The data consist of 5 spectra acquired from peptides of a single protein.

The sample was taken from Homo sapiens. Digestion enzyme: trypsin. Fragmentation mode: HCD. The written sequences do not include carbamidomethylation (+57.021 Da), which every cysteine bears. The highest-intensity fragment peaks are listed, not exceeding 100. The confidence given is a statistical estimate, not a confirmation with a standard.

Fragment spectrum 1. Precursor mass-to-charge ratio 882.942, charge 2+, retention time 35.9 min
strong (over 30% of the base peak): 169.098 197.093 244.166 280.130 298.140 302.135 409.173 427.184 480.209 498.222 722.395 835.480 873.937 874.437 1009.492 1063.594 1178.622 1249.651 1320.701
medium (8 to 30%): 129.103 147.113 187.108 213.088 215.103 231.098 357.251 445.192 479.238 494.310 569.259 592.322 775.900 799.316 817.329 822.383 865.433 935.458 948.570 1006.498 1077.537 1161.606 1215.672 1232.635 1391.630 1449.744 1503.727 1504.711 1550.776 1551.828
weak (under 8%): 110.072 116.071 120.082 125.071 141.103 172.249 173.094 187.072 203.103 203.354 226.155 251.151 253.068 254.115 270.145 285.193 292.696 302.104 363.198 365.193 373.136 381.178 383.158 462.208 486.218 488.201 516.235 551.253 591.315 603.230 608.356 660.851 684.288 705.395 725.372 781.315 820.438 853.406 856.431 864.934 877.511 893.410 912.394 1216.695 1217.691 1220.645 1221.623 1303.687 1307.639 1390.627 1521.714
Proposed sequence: (ac)-TATEAADDIINNHLPK 0.99
Peak identities: 110.07 is imm H, 116.07 is a1, 129.10 is y1-H2O, 147.11 is y1, 173.09 is internal AT, 187.07 is internal AD, 187.11 is a2, 197.09 is b2-H2O, 203.10 is internal TE-CO, 213.09 is internal TE-H2O, 215.10 is b2, 226.16 is y2-H2O, 231.10 is internal TE, 244.17 is y2, 251.15 is internal HL, 298.14 is b3-H2O, 302.14 is internal ATE, 357.25 is y3, 365.19 is internal NHL, 373.14 is internal AADD, 427.18 is b4-H2O, 445.19 is b4, 479.24 is internal INNH, 494.31 is y4, 498.22 is b5-H2O, 516.24 is b5, 569.26 is b6-H2O, 591.32 is y5-NH3, 608.36 is y5, 660.85 is y12++, 684.29 is b7-H2O, 722.40 is y6, 725.37 is y13++, 775.90 is y14++, 799.32 is b8-H2O, 817.33 is b8, 835.48 is y7, 873.94 is precursor-H2O++, 874.44 is precursor-NH3++, 912.39 is b9-H2O, 948.57 is y8, 1063.59 is y9, 1161.61 is y10-NH3, 1178.62 is y10, 1232.64 is y11-NH3, 1249.65 is y11, 1303.69 is y12-NH3, 1320.70 is y12, 1390.63 is b13-H2O, 1391.63 is b13-NH3, 1449.74 is y13, 1503.73 is b14-H2O, 1504.71 is b14-NH3, 1521.71 is b14, 1550.78 is y14

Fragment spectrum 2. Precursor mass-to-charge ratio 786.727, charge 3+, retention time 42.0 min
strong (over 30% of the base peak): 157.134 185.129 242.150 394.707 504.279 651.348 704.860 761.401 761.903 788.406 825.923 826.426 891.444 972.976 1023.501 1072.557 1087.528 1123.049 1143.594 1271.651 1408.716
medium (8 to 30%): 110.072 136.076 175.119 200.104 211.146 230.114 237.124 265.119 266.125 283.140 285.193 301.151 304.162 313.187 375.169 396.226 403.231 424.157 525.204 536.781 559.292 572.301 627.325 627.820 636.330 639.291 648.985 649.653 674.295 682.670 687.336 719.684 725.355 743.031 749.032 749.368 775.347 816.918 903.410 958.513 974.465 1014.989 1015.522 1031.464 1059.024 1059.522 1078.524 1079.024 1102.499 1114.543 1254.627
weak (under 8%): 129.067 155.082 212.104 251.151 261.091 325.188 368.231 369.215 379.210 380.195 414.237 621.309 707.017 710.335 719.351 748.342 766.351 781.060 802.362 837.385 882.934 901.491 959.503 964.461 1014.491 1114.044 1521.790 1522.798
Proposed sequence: LAGATYMEIHQAGGGIHFTVER 0.99
Peak identities: 110.07 is imm H, 129.07 is internal AG, 136.08 is imm Y, 157.13 is a2, 175.12 is y1, 185.13 is b2, 200.10 is internal QA, 212.10 is internal GAT-H2O, 230.11 is internal GAT, 237.12 is internal TY-CO, 242.15 is b3, 251.15 is internal IH, 261.09 is internal ME, 265.12 is internal TY, 266.13 is internal HQ, 285.19 is a4, 301.15 is internal AGAT, 304.16 is y2, 313.19 is b4, 379.21 is internal IHQ, 380.20 is internal EIH, 394.71 is y6++, 396.23 is b5-H2O, 403.23 is y3, 414.24 is b5, 424.16 is internal YME, 504.28 is y4, 525.20 is internal TYME, 536.78 is y10++, 559.29 is b6-H2O, 572.30 is y11++, 627.33 is y12-H2O++, 627.82 is y12-NH3++, 636.33 is y12++, 651.35 is y5, 704.86 is y13++, 725.36 is y20+++, 749.03 is y21+++, 749.37 is y21+++ isotope, 761.40 is y14++, 761.90 is y14++ isotope, 781.06 is precursor-NH3+++, 788.41 is y6, 816.92 is y15-H2O++, 825.92 is y15++, 826.43 is y15++ isotope, 837.39 is b8, 882.93 is y16-NH3++, 891.44 is y16++, 901.49 is y7, 958.51 is y8, 964.46 is y17-NH3++, 972.98 is y17++, 1014.49 is y18-H2O++, 1014.99 is y18-NH3++, 1023.50 is y18++, 1059.02 is y19++, 1059.52 is y19++ isotope, 1072.56 is y10, 1078.52 is y20-H2O++, 1079.02 is y20-NH3++, 1087.53 is b10, 1114.04 is y21-H2O++, 1114.54 is y21-NH3++, 1123.05 is y21++, 1143.59 is y11, 1254.63 is y12-NH3, 1271.65 is y12, 1408.72 is y13, 1521.79 is y14, 1522.80 is y14 isotope

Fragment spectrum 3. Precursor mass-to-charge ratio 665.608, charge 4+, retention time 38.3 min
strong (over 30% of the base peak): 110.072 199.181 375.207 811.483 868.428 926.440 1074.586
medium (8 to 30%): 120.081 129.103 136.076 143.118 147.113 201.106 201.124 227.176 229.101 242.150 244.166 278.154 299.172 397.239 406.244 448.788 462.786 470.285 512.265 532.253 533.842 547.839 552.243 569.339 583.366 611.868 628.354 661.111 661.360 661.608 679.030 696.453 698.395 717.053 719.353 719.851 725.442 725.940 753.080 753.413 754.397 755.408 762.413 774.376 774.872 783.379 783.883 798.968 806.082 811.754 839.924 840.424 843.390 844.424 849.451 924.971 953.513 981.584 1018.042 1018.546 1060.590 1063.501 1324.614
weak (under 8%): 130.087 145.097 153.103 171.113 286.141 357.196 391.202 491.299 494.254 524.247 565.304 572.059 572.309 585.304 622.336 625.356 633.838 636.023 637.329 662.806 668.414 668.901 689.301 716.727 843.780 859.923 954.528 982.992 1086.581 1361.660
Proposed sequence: ILQRGKDIGLQINFHGDELHPMK 0.99
Peak identities: 110.07 is imm H, 120.08 is imm F, 129.10 is y1-H2O, 130.09 is y1-NH3, 143.12 is internal IG-CO, 147.11 is y1, 171.11 is internal IG, 199.18 is a2, 201.11 is internal PM-CO, 227.18 is b2, 229.10 is internal PM, 242.15 is internal LQ, 278.15 is y2, 286.14 is internal DIG, 299.17 is internal GLQ, 357.20 is y3-H2O, 375.21 is y3, 397.24 is b7-H2O++, 406.24 is b7++, 462.79 is b8++, 470.29 is internal QRGK, 491.30 is b9++, 494.25 is y4-H2O, 512.27 is y4, 532.25 is y9++, 547.84 is b10++, 611.87 is b11++, 625.36 is y5, 636.02 is b17+++, 661.11 is precursor-H2O++++, 661.36 is precursor-NH3++++, 661.61 is precursor-NH3++++ isotope, 662.81 is y11++, 668.41 is b12++, 679.03 is b18+++, 696.45 is b6, 716.73 is b19+++, 719.35 is y12++, 719.85 is y12++ isotope, 754.40 is y6, 762.41 is b20+++, 774.38 is y13-H2O++, 774.87 is y13-NH3++, 783.38 is y13++, 783.88 is y13++ isotope, 798.97 is b14++, 811.48 is b7, 811.75 is y21+++, 839.92 is y14++, 840.42 is y14++ isotope, 849.45 is y22+++, 859.92 is y15-NH3++, 868.43 is y15++, 924.97 is y16++, 926.44 is y8, 953.51 is b17++, 981.58 is b9, 1018.04 is b18++, 1018.55 is b18++ isotope, 1063.50 is y9, 1074.59 is b19++, 1324.61 is y11

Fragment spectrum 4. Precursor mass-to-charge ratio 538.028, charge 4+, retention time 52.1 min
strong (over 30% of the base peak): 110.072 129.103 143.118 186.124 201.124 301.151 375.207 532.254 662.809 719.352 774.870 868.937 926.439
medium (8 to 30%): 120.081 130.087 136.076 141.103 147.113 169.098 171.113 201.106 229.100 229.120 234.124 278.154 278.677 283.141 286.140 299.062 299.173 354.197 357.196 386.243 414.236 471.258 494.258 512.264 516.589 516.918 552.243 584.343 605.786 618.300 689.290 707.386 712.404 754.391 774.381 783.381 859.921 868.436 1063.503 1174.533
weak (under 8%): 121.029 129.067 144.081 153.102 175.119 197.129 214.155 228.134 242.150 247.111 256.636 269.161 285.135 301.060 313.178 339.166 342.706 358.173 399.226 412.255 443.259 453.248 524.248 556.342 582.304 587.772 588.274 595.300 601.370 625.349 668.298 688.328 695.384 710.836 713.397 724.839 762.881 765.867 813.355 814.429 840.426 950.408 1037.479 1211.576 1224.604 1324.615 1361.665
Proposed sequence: GKDIGLQINFHGDELHPMK 0.99
Peak identities: 110.07 is imm H, 120.08 is imm F, 129.10 is y1-H2O, 130.09 is y1-NH3, 143.12 is internal IG-CO, 147.11 is y1, 169.10 is b2-NH3, 171.11 is internal IG, 186.12 is b2, 201.11 is internal PM-CO, 201.12 is internal DI-CO, 214.16 is internal LQ-CO, 228.13 is internal IN, 229.10 is internal PM, 229.12 is internal DI, 242.15 is internal LQ, 256.64 is y4++, 278.15 is y2, 283.14 is b3-H2O, 285.14 is internal FH, 286.14 is internal DIG, 299.17 is internal GLQ, 301.15 is b3, 313.18 is y5++, 357.20 is y3-H2O, 375.21 is y3, 386.24 is a4, 399.23 is internal DIGL, 412.26 is internal IGLQ, 414.24 is b4, 443.26 is a5, 453.25 is b5-H2O, 471.26 is b5, 494.26 is y4-H2O, 512.26 is y4, 532.25 is y9++, 556.34 is a6, 584.34 is b6, 605.79 is y10++, 625.35 is y5, 662.81 is y11++, 710.84 is y12-NH3++, 712.40 is b7, 719.35 is y12++, 754.39 is y6, 762.88 is b14++, 774.38 is y13-H2O++, 774.87 is y13-NH3++, 783.38 is y13++, 859.92 is y15-NH3++, 868.44 is y15++, 868.94 is y15++ isotope, 926.44 is y8, 1063.50 is y9, 1324.62 is y11

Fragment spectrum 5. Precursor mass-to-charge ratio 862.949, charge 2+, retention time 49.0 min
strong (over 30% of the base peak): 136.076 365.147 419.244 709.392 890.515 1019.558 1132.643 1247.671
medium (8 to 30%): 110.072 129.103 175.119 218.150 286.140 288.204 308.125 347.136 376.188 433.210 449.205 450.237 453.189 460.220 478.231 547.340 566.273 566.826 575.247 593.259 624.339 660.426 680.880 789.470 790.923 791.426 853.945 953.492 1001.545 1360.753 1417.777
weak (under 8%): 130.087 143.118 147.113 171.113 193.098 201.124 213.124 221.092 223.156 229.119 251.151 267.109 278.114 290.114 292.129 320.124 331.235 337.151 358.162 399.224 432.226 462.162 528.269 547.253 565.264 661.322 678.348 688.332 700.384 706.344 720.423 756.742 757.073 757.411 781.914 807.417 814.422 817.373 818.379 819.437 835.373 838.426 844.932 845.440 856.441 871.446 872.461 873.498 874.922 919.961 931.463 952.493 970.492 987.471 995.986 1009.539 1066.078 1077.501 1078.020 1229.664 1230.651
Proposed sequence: SGYGLDLETELKMLR 0.99
Peak identities: 136.08 is imm Y, 143.12 is internal GL-CO, 171.11 is internal GL, 175.12 is y1, 193.10 is internal GY-CO, 201.12 is internal LD-CO, 221.09 is internal GY, 229.12 is internal LD, 278.11 is internal GYG, 286.14 is internal GLD, 288.20 is y2, 290.11 is b3-H2O, 308.13 is b3, 337.15 is a4, 347.14 is b4-H2O, 358.16 is internal DLE, 365.15 is b4, 399.22 is internal GLDL, 419.24 is y3, 449.21 is internal YGLD, 450.24 is a5, 460.22 is b5-H2O, 478.23 is b5, 547.34 is y4, 565.26 is a6, 566.83 is y9++, 575.25 is b6-H2O, 593.26 is b6, 624.34 is y10++, 660.43 is y5, 678.35 is a7, 680.88 is y11++, 688.33 is b7-H2O, 700.38 is y12-H2O++, 706.34 is b7, 709.39 is y12++, 781.91 is y13-H2O++, 789.47 is y6, 790.92 is y13++, 791.43 is y13++ isotope, 817.37 is b8-H2O, 818.38 is b8-H2O isotope, 819.44 is y14++, 853.95 is precursor-H2O++, 890.52 is y7, 1001.55 is y8-H2O, 1019.56 is y8, 1132.64 is y9, 1229.66 is y10-H2O, 1230.65 is y10-NH3, 1247.67 is y10, 1360.75 is y11, 1417.78 is y12

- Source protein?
  Probable imidazolonepropionase (AMDHD1, Q96NU7).

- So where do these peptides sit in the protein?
  LAGATYMEIHQAGGGIHFTVER (104-125), SGYGLDLETELKMLR (157-171), TATEAADDIINNHLPK (199-214), ILQRGKDIGLQINFHGDELHPMK (246-268), GKDIGLQINFHGDELHPMK (250-268).

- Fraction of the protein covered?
  They account for 76 of the protein's 426 residues (18%).